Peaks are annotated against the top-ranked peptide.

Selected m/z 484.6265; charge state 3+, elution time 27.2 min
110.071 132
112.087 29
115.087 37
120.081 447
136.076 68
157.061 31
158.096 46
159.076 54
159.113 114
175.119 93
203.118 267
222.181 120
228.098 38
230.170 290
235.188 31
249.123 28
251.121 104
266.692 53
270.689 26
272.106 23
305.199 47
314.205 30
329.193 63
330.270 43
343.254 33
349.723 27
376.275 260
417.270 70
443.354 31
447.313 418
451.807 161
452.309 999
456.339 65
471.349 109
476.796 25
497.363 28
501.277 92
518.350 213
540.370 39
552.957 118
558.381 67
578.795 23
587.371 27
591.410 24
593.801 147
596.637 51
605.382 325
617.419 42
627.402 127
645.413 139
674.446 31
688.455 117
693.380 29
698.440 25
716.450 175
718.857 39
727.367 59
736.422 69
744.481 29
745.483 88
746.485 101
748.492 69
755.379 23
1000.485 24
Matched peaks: 230.170 is tag ion, 270.689 is b3-H2O^2, 314.205 is b4-H2O^2, 330.270 is a1, 349.723 is b5-H2O^2, 376.275 is y1, 443.354 is a2, 447.313 is y2, 471.349 is b2, 518.350 is y3, 540.370 is b3-H2O, 558.381 is b3, 587.371 is y4-H2O, 605.382 is y4, 617.419 is a4, 627.402 is b4-H2O, 645.413 is b4, 688.455 is a5, 698.440 is b5-H2O, 716.450 is b5, 736.422 is y5
Best hit: K[TMT6plex]LSSAMSAAK[TMT6plex], good, 90%; [TMT6plex]-KLSSAMSAAK[TMT6plex], speculative, 10%
Same sequence; the site is what is uncertain.
Mods: a TMT 6/10/11-plex tag on K1 and a TMT 6/10/11-plex tag on K10
Precursor error: -0.5 ppm
Bonds covered: 8 of 9
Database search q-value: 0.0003
Source protein: Malate dehydrogenase, cytoplasmic (Mdh1, P14152)
Taxon: Mus musculus
Measured neutral mass: 1450.858 Da

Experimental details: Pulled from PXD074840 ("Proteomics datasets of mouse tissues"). Material from Mus musculus was analysed. The sample: strain: C57BL/6N; sex: male and female mixed in TMT set. enzyme=trypsin. The measurements used Orbitrap Exploris 240 as the mass spectrometer and HCD for fragmentation.